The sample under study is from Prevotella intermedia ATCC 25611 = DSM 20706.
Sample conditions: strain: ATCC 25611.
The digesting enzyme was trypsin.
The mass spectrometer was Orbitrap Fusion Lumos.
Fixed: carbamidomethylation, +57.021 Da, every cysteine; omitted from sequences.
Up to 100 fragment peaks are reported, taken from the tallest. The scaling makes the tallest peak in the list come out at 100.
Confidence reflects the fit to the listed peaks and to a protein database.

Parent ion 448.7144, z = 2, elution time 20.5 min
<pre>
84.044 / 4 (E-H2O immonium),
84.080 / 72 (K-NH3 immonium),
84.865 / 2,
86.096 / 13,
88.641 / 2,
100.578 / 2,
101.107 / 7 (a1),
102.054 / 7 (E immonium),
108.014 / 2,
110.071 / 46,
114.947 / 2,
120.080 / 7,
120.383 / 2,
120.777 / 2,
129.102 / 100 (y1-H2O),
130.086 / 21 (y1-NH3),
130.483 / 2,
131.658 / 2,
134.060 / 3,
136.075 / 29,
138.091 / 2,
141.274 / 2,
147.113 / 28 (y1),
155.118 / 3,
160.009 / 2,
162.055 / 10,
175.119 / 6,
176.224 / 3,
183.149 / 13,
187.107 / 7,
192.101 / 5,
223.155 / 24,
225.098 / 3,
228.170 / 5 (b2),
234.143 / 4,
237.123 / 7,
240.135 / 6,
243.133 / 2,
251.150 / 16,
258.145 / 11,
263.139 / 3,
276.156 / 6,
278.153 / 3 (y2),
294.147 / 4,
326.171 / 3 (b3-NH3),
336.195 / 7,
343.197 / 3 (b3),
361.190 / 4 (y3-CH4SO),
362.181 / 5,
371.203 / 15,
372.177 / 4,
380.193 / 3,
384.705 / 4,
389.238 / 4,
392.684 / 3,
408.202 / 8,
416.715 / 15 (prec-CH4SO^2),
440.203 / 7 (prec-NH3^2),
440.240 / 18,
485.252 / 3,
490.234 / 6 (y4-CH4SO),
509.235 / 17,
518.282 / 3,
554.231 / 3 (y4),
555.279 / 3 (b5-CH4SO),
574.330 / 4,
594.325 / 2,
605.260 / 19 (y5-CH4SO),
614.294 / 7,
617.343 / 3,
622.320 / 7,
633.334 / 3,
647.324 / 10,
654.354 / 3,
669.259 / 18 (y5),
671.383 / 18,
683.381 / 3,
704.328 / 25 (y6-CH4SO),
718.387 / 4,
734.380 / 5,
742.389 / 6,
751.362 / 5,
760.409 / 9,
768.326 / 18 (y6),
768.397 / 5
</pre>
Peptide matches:
1. KVDEM[+15.9949]MK, probability 0.60
2. KVDEMM[+15.9949]K, probability 0.30
Precursor neutral mass: 895.414 Da
Likely interfering peptide: HIEEIEK/2 at m/z 449.24, with b2 = 251.15 | y2 = 276.16 | b3 = 380.19 | y3 = 389.24 | b4 = 509.24 | y4 = 518.28 | b5 = 622.32 | y5 = 647.32 | b6 = 751.36 | y6 = 760.41